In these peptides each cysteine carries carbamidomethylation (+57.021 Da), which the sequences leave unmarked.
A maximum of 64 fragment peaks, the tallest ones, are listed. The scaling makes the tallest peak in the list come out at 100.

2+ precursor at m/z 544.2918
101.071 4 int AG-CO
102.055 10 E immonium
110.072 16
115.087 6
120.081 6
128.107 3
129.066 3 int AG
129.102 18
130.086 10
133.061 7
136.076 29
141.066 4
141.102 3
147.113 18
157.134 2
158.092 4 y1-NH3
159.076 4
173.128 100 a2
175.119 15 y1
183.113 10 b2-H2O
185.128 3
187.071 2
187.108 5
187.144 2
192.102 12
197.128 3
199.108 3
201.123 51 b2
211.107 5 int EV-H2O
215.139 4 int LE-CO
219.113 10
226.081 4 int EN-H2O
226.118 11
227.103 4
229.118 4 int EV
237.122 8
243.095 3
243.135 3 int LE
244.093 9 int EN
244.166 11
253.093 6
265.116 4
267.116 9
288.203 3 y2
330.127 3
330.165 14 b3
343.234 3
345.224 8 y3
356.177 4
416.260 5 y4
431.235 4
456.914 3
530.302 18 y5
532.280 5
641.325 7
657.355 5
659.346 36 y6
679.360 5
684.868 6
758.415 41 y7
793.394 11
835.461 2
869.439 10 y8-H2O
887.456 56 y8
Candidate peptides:
1) SLEVENAGLR (99%)
Elemental formula: C45H78N14O17
Monoisotopic mass: 1086.5669 Da
Mass error: +1.9 ppm
Intensity explained: 60%
Backbone bonds with an ion: 8 of 9
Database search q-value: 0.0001
Species: Danio rerio
Stretches of unproven order: S1-L2

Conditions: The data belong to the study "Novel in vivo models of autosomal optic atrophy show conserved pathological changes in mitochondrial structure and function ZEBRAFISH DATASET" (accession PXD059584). The sample originates from Danio rerio. The sample: material: larval heads. The protease here was trypsin. What were the spectra measured on? Q Exactive. These are deconvoluted peaks, so an ion of higher charge, the precursor included, can appear at its 1+ m/z.